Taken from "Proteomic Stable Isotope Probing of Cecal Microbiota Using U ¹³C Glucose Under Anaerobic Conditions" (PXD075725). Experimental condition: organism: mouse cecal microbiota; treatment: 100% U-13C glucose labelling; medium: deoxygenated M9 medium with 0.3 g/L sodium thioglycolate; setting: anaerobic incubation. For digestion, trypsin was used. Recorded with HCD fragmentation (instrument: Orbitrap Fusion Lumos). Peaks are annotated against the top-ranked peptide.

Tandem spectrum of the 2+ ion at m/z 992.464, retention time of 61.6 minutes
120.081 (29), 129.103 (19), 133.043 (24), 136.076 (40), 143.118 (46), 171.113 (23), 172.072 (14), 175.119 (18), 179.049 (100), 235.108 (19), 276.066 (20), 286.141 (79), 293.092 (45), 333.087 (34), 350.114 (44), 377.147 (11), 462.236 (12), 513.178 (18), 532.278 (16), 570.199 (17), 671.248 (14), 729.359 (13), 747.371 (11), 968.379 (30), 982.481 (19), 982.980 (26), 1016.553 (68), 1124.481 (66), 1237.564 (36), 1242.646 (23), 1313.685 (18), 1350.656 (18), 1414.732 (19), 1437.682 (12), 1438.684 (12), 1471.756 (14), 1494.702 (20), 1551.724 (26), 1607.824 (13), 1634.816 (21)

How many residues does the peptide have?
19 residues.

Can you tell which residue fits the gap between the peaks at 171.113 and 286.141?
The difference is 115.028, which corresponds to aspartate (D), residue mass 115.027.

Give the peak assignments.
- 120.08: immonium F
- 133.04: immonium C(cam)
- 136.08: immonium Y
- 143.12: a2
- 171.11: b2
- 172.07: int GN
- 179.05: y1
- 276.07: y2-NH3
- 286.14: b3
- 293.09: y2
- 333.09: y3-NH3
- 350.11: y3
- 377.15: int DFGG
- 513.18: y4
- 570.20: y5
- 671.25: y6
- 729.36: b8-H2O
- 747.37: b8
- 968.38: y9
- 1016.55: b10
- 1124.48: y10
- 1237.56: y11
- 1242.65: b12
- 1313.69: b13
- 1350.66: y12
- 1414.73: b14
- 1437.68: y13
- 1438.68: y13 iso1
- 1471.76: b15
- 1494.70: y14
- 1551.72: y15
- 1634.82: b16

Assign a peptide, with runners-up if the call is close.
  GLDFGGSLIRPEATGYGNC[Carbamidomethyl] (confidence 99%)